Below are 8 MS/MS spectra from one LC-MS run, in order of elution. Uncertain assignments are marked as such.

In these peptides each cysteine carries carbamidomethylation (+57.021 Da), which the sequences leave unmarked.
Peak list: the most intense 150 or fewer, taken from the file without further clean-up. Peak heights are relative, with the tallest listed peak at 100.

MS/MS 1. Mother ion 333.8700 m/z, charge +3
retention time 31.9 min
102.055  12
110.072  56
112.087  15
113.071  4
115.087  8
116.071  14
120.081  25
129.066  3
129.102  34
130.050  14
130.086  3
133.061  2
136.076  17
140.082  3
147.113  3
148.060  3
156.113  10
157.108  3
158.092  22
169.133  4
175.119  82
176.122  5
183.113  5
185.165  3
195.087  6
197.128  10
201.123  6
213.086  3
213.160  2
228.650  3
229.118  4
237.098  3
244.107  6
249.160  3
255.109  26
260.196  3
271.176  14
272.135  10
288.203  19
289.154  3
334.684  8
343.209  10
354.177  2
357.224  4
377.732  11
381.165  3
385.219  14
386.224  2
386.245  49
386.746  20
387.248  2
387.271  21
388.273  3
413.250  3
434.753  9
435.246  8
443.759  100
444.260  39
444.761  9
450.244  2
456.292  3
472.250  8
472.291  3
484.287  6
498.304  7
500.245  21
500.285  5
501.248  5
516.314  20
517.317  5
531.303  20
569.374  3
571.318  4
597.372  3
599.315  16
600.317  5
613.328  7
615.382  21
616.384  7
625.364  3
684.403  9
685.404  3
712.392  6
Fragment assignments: nothing assigned
Candidate: none found

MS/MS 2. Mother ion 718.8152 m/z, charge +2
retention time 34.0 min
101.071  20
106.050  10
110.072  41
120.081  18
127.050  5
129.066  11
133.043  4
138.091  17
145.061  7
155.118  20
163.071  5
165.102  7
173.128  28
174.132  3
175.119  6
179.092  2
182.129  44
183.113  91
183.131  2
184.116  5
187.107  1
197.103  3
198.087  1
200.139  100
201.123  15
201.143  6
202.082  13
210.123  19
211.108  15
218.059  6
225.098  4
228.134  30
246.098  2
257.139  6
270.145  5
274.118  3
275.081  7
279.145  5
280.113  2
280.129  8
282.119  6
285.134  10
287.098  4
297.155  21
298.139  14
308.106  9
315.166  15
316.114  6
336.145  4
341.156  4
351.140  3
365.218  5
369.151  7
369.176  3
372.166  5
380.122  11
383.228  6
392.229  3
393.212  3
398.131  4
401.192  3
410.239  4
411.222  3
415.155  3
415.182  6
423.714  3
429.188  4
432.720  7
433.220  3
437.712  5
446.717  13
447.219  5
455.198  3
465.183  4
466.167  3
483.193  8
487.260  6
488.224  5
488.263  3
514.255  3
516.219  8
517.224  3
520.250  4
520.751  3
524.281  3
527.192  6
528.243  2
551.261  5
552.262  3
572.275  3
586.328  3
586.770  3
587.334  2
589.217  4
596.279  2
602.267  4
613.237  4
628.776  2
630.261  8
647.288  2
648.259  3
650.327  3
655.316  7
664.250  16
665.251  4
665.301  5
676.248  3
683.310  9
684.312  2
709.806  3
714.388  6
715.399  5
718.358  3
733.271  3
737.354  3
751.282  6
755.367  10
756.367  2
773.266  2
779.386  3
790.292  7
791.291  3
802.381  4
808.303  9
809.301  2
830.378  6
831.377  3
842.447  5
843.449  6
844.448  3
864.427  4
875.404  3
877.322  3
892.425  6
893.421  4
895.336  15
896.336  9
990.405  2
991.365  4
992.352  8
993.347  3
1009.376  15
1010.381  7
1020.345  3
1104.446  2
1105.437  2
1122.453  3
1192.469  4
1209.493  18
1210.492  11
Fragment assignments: nothing assigned
Candidate: unassigned

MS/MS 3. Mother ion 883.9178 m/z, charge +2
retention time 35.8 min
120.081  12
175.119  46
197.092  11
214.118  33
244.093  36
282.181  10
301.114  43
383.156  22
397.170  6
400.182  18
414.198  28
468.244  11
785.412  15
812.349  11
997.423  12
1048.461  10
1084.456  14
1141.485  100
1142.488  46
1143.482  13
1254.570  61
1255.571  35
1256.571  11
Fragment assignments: nothing assigned
Candidate: no reliable match

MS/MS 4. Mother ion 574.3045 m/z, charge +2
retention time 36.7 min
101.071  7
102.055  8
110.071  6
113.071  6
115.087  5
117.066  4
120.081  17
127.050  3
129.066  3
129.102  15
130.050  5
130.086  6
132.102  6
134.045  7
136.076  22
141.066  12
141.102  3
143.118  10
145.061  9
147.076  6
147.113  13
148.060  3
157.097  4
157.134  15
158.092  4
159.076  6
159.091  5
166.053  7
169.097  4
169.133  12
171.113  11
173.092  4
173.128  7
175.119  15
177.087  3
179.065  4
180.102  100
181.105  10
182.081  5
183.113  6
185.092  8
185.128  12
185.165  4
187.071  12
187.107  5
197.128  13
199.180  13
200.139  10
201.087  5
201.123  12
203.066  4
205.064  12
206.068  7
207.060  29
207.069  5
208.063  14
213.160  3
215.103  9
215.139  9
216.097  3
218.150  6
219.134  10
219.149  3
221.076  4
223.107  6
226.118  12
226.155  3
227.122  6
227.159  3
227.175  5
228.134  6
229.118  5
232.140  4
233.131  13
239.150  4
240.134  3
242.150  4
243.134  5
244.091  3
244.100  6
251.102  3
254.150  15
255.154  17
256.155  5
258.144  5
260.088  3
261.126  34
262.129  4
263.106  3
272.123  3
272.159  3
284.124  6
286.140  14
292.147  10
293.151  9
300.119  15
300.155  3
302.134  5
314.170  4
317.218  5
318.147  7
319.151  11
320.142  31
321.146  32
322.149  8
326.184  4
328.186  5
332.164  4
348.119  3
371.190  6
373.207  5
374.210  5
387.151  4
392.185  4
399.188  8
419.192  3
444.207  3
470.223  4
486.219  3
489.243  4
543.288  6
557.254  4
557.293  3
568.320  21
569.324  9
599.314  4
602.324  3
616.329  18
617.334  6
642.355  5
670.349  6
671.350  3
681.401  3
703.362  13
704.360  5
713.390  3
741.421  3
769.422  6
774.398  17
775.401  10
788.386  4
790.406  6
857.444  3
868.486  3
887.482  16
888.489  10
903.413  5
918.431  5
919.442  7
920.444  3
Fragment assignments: y1 (147.113); y2 (218.150); y3 (317.218); y6 (616.329); y7 (703.362); y8 (774.398); y9 (887.482); b2 (261.126); b3 (374.210); y1-H2O (129.102); y1-NH3 (130.086); y2-H2O (200.139); y2-NH3 (201.123); y6-NH3++ (300.155); b2-CH4SO (197.128); a2 (233.131); b2 isotope (262.129); y6 isotope (617.334); y7 isotope (704.360); y8 isotope (775.401); y9 isotope (888.489)
Candidate: IM[Oxidation]IASPSDVAK - fairly confident

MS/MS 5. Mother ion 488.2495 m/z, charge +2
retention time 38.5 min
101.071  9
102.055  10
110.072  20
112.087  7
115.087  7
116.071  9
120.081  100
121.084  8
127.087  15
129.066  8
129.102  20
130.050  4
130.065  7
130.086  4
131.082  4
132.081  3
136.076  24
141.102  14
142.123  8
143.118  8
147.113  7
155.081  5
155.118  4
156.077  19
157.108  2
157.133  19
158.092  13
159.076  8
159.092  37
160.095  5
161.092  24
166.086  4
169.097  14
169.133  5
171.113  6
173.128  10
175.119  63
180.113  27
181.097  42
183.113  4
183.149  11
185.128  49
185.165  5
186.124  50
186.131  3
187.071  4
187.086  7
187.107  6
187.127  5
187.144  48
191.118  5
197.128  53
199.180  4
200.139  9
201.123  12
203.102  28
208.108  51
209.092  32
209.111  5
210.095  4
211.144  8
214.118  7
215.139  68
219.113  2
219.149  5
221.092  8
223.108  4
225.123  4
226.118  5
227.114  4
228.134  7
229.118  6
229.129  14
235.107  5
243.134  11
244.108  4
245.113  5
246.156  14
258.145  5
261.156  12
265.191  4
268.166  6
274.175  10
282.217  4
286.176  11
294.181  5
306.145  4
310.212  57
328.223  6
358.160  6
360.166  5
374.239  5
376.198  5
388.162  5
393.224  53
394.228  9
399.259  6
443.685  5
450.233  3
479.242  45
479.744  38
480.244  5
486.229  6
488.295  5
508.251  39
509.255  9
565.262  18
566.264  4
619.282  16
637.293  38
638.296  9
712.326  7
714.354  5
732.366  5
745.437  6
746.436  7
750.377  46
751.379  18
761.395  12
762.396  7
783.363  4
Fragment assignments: y1 (175.119); y2 (246.156); y3 (393.224); y4 (508.251); y5 (637.293); y6 (750.377); b2 (226.118); y1-H2O (157.108); y1-NH3 (158.092); y2-NH3 (229.129); y3-NH3 (376.198); y5-H2O (619.282); y6-H2O (732.366); b2-H2O (208.108); b2-NH3 (209.092); b4-H2O (450.233); b5-H2O (565.262); b6-H2O (712.326); b7-H2O (783.363); a1 (101.071); prec-H2O++ (479.242); internal LED (358.160); immonium E (102.055); immonium R-NH3 (112.087); immonium F (120.081); immonium F isotope (121.084); b2-H2O isotope (209.111); b2-NH3 isotope (210.095); y3 isotope (394.228); prec-H2O++ isotope (479.744); prec-H2O++ 2nd isotope (480.244); y4 isotope (509.255); b5-H2O isotope (566.264); y5 isotope (638.296); y6 isotope (751.379)
Candidate: QPLEDFAR - confident

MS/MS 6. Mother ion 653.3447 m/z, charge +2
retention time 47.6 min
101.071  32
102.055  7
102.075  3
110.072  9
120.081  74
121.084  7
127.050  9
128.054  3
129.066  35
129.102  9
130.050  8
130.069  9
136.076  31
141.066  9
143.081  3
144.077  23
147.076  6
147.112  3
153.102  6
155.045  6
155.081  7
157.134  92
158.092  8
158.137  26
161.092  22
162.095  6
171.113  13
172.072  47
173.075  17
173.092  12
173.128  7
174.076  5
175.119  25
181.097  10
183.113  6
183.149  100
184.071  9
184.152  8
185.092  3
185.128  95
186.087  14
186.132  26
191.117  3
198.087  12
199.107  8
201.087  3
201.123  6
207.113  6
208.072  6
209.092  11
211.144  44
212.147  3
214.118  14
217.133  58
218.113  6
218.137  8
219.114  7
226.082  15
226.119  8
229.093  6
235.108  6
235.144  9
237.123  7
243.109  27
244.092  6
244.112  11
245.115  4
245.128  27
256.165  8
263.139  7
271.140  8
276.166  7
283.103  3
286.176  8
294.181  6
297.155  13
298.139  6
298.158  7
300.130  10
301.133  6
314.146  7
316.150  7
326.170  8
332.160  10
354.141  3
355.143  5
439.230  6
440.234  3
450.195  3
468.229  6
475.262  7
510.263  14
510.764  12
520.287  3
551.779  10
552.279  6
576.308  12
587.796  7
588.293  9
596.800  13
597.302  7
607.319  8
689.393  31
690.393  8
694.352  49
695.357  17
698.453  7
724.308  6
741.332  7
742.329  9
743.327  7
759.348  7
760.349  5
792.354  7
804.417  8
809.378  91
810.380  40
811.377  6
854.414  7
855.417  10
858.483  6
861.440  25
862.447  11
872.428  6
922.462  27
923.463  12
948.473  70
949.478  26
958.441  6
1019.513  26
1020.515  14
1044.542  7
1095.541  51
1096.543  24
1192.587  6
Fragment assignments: y1 (175.119); y2 (276.166); y4 (475.262); y5 (576.308); y6 (689.393); y7 (804.417); y8 (861.440); y9 (948.473); y10 (1095.541); y11 (1192.587); y11++ (596.800); b2 (211.144); y1-NH3 (158.092); y11-H2O++ (587.796); y11-NH3++ (588.293); a2 (183.149); internal LTA (286.176); internal PFS (332.160); immonium Q (101.071); immonium F (120.081); immonium Q isotope (102.075); immonium F isotope (121.084); a2 isotope (184.152); b2 isotope (212.147); y11++ isotope (597.302); y6 isotope (690.393); y8 isotope (862.447); y9 isotope (949.478); y10 isotope (1096.543)
Candidate: LPFSGDLTAQTR - confident

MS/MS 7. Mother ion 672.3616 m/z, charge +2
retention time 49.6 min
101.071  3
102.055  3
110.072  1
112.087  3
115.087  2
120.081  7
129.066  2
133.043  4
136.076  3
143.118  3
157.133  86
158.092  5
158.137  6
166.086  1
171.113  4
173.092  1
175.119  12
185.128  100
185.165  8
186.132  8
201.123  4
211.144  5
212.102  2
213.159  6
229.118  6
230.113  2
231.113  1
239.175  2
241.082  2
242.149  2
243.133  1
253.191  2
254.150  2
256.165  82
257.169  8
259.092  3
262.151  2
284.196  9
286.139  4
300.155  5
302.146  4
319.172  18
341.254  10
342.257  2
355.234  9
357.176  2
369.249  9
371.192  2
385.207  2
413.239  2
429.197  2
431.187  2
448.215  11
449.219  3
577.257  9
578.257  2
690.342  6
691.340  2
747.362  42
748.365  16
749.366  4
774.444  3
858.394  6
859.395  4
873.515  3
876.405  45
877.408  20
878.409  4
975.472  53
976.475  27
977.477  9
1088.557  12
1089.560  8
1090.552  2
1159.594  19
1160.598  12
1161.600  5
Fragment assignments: nothing assigned
Candidate: no peptide assigned

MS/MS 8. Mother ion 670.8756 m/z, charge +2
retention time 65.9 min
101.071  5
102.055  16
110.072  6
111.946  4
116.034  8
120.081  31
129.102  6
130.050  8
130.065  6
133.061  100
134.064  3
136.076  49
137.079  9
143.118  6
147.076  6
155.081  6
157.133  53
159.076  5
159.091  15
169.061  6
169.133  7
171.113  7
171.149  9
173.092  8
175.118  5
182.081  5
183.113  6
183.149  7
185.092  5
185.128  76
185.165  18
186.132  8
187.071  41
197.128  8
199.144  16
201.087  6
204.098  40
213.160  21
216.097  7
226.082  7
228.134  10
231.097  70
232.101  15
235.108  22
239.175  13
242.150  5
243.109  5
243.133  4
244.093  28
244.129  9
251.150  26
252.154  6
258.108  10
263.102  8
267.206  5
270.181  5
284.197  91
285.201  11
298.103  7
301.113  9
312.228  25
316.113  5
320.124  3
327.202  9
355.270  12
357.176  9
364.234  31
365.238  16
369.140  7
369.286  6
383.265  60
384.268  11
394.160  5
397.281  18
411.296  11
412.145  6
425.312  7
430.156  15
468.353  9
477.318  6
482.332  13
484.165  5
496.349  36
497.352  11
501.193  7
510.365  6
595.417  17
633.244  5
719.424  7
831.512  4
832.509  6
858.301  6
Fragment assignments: nothing assigned
Candidate: no peptide assigned

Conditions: Species of origin: Synechococcus elongatus PCC 7942 = FACHB-805. Sample details: strain: PCC 7942; material: isolated thylakoid membranes; genotype: wild type; medium: BG11; treatment: growth light (40 µmol photons m-2 s-1); time: 14 days. Peptides were generated by digestion with trypsin. The instrument was Q Exactive.